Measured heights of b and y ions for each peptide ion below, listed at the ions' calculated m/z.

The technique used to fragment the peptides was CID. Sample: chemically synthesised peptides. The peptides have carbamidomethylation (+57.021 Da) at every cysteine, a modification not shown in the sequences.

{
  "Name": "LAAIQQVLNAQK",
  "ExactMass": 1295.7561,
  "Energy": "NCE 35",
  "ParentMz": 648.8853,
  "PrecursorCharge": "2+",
  "MZ": [185.128, 256.166, 275.171, 346.208, 369.250, 460.251, 464.764, 497.308, 521.306, 556.825, 573.336, 592.343, 625.367, 672.404, 724.435, 800.462, 837.519, 928.521, 951.562, 1022.599, 1041.605, 1112.642, 1150.658],
  "height": [4, 27, 7, 22, 17, 98, 6, 16, 8, 20, 61, 9, 17, 41, 37, 66, 55, 100, 17, 14, 18, 16, 19],
  "ion": ["b2", "b3", "y2", "y3", "b4", "y4", "y8 2+", "b5", "y9 2+", "y10 2+", "y5", "y11 2+", "b6", "y6", "b7", "y7", "b8", "y8", "b9", "b10", "y9", "y10", "b11"]
}

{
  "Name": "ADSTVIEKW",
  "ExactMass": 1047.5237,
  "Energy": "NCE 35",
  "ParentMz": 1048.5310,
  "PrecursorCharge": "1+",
  "MZ": [333.192, 375.151, 462.235, 474.219, 575.319, 587.304, 674.387, 716.346, 775.435, 844.441, 862.467, 977.494],
  "height": [16, 2, 24, 25, 27, 29, 9, 47, 6, 27, 100, 4],
  "ion": ["y2", "b4", "y3", "b5", "y4", "b6", "y5", "b7", "y6", "b8", "y7", "y8"]
}

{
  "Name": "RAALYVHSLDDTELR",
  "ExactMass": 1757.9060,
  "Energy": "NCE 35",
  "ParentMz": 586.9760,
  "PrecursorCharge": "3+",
  "MZ": [175.119, 288.203, 337.703, 406.232, 412.267, 417.246, 449.748, 474.735, 506.290, 518.293, 543.265, 563.804, 575.330, 621.317, 633.320, 671.841, 674.398, 730.873, 736.362, 748.347, 792.904, 801.910, 811.457, 861.431, 898.489, 948.463, 1085.522],
  "height": [2, 42, 1, 57, 5, 2, 59, 1, 9, 32, 47, 18, 35, 46, 17, 5, 100, 2, 62, 42, 4, 5, 8, 33, 2, 73, 8],
  "ion": ["y1", "y2", "b6 2+", "b7 2+", "b4", "y3", "b8 2+", "y8 2+", "b9 2+", "y4", "y9 2+", "b10 2+", "b5", "b11 2+", "y5", "b12 2+", "b6", "y12 2+", "b13 2+", "y6", "b14 2+", "y14 2+", "b7", "y7", "b8", "y8", "y9"]
}

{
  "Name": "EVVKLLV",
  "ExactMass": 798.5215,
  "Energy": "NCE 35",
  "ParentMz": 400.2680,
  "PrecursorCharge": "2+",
  "MZ": [118.086, 229.118, 231.170, 286.213, 341.729, 344.254, 472.349, 571.418, 682.450],
  "height": [45, 10, 17, 17, 10, 76, 100, 45, 24],
  "ion": ["y1", "b2", "y2", "y5 2+", "b6 2+", "y3", "y4", "y5", "b6"]
}

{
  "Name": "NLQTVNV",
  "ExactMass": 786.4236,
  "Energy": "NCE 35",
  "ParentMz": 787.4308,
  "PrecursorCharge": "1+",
  "MZ": [356.193, 432.245, 457.241, 556.309, 560.304, 670.352, 673.388],
  "height": [13, 7, 17, 100, 15, 28, 20],
  "ion": ["b3", "y4", "b4", "b5", "y5", "b6", "y6"]
}

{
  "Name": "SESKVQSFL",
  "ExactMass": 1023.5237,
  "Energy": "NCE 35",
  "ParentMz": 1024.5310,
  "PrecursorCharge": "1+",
  "MZ": [304.114, 432.209, 494.261, 531.277, 593.329, 659.336, 721.424, 746.368, 808.456, 893.436],
  "height": [1, 10, 3, 40, 3, 33, 10, 32, 48, 100],
  "ion": ["b3", "b4", "y4", "b5", "y5", "b6", "y6", "b7", "y7", "b8"]
}

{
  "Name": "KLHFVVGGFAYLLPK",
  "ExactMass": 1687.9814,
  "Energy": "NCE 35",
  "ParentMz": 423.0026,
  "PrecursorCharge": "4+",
  "MZ": [147.113, 179.128, 235.670, 244.166, 280.169, 313.195, 317.202, 329.192, 352.721, 357.250, 362.729, 379.245, 391.240, 407.226, 444.920, 470.334, 483.276, 493.285, 514.966, 520.969, 526.314, 528.803, 532.811, 582.345, 610.335, 633.397, 666.877, 704.434, 723.419, 724.450],
  "height": [8, 1, 11, 11, 1, 2, 45, 2, 34, 41, 2, 5, 3, 23, 25, 51, 10, 52, 3, 8, 2, 100, 2, 1, 86, 28, 21, 4, 2, 1],
  "ion": ["y1", "y3 2+", "y4 2+", "y2", "b8 3+", "b5 2+", "y5 2+", "b9 3+", "y6 2+", "y3", "b6 2+", "b3", "b7 2+", "b11 3+", "b12 3+", "y4", "y9 2+", "b9 2+", "b14 3+", "y14 3+", "b4", "b10 2+", "y10 2+", "y11 2+", "b11 2+", "y5", "b12 2+", "y6", "b13 2+", "b6"]
}

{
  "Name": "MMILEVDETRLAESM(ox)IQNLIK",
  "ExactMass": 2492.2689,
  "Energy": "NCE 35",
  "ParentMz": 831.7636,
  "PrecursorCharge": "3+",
  "MZ": [260.197, 263.088, 364.737, 373.281, 376.172, 438.255, 481.771, 487.324, 489.256, 546.292, 581.810, 609.797, 615.382, 618.299, 638.352, 666.339, 701.857, 716.403, 717.367, 728.466, 766.378, 809.894, 875.502, 883.412, 888.962, 938.496, 939.954, 961.437, 962.534, 1003.017, 1003.983, 1059.559, 1061.005, 1062.485, 1091.577, 1116.101, 1117.547, 1162.614, 1174.089, 1181.621, 1218.586, 1275.698, 1331.670, 1402.707, 1531.750, 1532.846, 1618.781],
  "height": [3, 9, 2, 4, 15, 2, 5, 19, 4, 4, 3, 16, 16, 8, 4, 15, 19, 18, 11, 19, 24, 22, 10, 13, 52, 56, 20, 10, 24, 100, 40, 93, 19, 6, 30, 93, 50, 9, 83, 12, 10, 5, 4, 9, 6, 3, 2],
  "ion": ["y2", "b2", "y6 2+", "y3", "b3", "y7 2+", "y8 2+", "y4", "b4", "y9 2+", "y10 2+", "b10 2+", "y5", "b5", "y11 2+", "b11 2+", "b12 2+", "y12 2+", "b6", "y6", "b13 2+", "b14 2+", "y7", "b15 2+", "y15 2+", "y16 2+", "b16 2+", "b8", "y8", "y17 2+", "b17 2+", "y18 2+", "b18 2+", "b9", "y9", "y19 2+", "b19 2+", "y10", "b20 2+", "y20 2+", "b10", "y11", "b11", "b12", "b13", "y13", "b14"]
}

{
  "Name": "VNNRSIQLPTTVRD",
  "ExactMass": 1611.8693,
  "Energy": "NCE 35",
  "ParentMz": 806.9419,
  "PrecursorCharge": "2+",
  "MZ": [290.146, 328.162, 389.214, 406.722, 463.264, 484.263, 490.262, 511.791, 521.798, 562.315, 565.314, 571.295, 591.310, 612.838, 643.365, 662.373, 684.379, 688.362, 700.386, 740.423, 757.408, 801.446, 812.437, 925.521, 929.505, 1022.574, 1042.589, 1123.622, 1129.621, 1224.670, 1323.738],
  "height": [2, 1, 3, 2, 1, 9, 3, 2, 2, 1, 1, 5, 4, 2, 8, 2, 7, 43, 10, 100, 4, 3, 10, 46, 13, 2, 12, 6, 27, 4, 6],
  "ion": ["y2", "b3", "y3", "b7 2+", "b8 2+", "b4", "y4", "b9 2+", "y9 2+", "b10 2+", "y10 2+", "b5", "y5", "b11 2+", "y11 2+", "b12 2+", "b6", "y6", "y12 2+", "b13 2+", "y13 2+", "y7", "b7", "b8", "y8", "b9", "y9", "b10", "y10", "b11", "b12"]
}

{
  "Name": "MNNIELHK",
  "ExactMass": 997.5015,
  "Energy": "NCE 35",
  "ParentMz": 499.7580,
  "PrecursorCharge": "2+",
  "MZ": [147.113, 246.091, 284.172, 360.134, 377.216, 397.256, 426.705, 434.238, 473.218, 526.298, 602.260, 639.382, 715.344, 753.425, 852.403, 867.468],
  "height": [6, 40, 15, 30, 11, 28, 4, 48, 28, 66, 9, 42, 6, 100, 41, 43],
  "ion": ["y1", "b2", "y2", "b3", "y6 2+", "y3", "b7 2+", "y7 2+", "b4", "y4", "b5", "y5", "b6", "y6", "b7", "y7"]
}

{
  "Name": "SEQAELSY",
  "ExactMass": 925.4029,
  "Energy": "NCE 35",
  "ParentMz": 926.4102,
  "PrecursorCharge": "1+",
  "MZ": [345.140, 416.178, 511.240, 545.220, 582.277, 658.304, 710.336, 745.336],
  "height": [5, 5, 5, 29, 4, 89, 16, 100],
  "ion": ["b3", "b4", "y4", "b5", "y5", "b6", "y6", "b7"]
}

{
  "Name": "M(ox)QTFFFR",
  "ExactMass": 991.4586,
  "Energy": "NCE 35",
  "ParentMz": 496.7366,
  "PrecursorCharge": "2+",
  "MZ": [175.119, 276.101, 322.187, 359.190, 377.149, 423.219, 469.256, 524.217, 616.324, 671.286, 717.372, 818.354, 845.430],
  "height": [7, 34, 28, 5, 14, 2, 59, 4, 45, 6, 100, 3, 6],
  "ion": ["y1", "b2", "y2", "y5 2+", "b3", "y6 2+", "y3", "b4", "y4", "b5", "y5", "b6", "y6"]
}